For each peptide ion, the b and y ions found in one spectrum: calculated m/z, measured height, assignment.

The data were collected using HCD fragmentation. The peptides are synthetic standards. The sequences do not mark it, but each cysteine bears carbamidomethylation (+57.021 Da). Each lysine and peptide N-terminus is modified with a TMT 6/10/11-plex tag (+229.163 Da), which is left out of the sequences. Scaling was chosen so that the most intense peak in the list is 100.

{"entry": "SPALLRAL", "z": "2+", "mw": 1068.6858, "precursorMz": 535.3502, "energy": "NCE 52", "mz_array": [132.102,203.139,317.202,359.240,414.255,434.284,472.324,485.292,585.408,598.376,656.445,711.460,753.498], "intensity_array": [14,9,75,13,5,1,8,100,3,37,4,5,7], "label": ["y1","y2","b1","y3","b2","b6(2+)","y4","b3","y5","b4","y6","b5","y7"]}

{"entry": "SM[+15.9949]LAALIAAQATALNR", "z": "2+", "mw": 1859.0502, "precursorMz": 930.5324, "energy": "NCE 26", "mz_array": [175.119,289.162,317.202,402.246,464.238,473.283,574.331,577.322,645.368,648.359,719.396,773.426,832.480,844.464,915.501,945.564,1016.601,1028.585,1087.638,1141.669,1212.706,1215.697,1283.743,1286.734,1396.827,1543.862,1571.903], "intensity_array": [34,11,17,17,18,24,19,31,20,35,50,35,70,50,100,57,35,68,15,48,40,19,41,15,22,14,15], "label": ["y1","y2","b1","y3","b2","y4","y5","b3","y6","b4","b5","y7","b6","y8","y9","b7","b8","y10","b9","y11","y12","b10","y13","b11","y14","y15","b14"]}

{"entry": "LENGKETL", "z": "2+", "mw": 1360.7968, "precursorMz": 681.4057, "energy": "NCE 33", "mz_array": [343.254,472.297,500.813,565.335,586.340,615.858,643.361,719.450,776.472,890.514,1019.557], "intensity_array": [60,51,30,100,20,70,7,5,18,34,42], "label": ["b1","b2","b5(2+)","b6(2+)","b3","b7(2+)","b4","y4","y5","y6","y7"]}

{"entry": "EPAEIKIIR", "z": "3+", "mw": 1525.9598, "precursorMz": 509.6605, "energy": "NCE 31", "mz_array": [175.119,288.203,359.213,401.287,436.318,456.266,500.839,527.303,536.358,563.847,584.884,620.389,656.345,676.931,758.545,769.429,871.629,1000.672,1071.709,1168.761], "intensity_array": [37,2,29,2,28,2,2,7,2,59,100,62,29,56,2,2,1,2,1,4], "label": ["y1","y2","b1","y3","y5(2+)","b2","y6(2+)","b3","y7(2+)","b6(2+)","y8(2+)","b7(2+)","b4","b8(2+)","y4","b5","y5","y6","y7","y8"]}